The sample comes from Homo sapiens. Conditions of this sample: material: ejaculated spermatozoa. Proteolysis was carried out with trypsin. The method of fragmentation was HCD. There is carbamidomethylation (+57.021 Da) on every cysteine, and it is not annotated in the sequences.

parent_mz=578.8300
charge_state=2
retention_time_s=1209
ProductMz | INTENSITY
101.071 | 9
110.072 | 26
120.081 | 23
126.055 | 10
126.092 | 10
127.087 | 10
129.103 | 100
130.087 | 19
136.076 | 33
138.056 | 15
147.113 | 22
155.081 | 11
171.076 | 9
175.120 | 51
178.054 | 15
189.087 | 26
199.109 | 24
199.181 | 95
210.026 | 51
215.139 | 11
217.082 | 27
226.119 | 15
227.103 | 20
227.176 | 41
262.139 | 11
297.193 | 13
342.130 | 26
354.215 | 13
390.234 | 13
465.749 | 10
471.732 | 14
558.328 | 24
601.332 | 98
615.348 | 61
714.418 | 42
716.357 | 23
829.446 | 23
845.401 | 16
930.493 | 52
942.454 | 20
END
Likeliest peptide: LLTDVGPAKDK, near certain, 99%
Chemical formula: C51H89N13O17 | Calculated mass: 1155.6499 Da | Error: -3.9 ppm | Explained intensity: 49% | Backbone bonds with an ion: 8 of 10 | Organism: Homo sapiens | Residues the ladder does not order: P7-A8
Peak labels:
  147.113 y1
  262.139 y2
  390.234 y3
  558.328 y5
  615.348 y6
  714.418 y7
  829.446 y8
  930.493 y9
  465.749 y9++
  227.176 b2
  129.103 y1-H2O
  130.087 y1-NH3
  199.181 a2
  226.119 int(GPA)
  297.193 int(PAK)
  354.215 int(GPAK)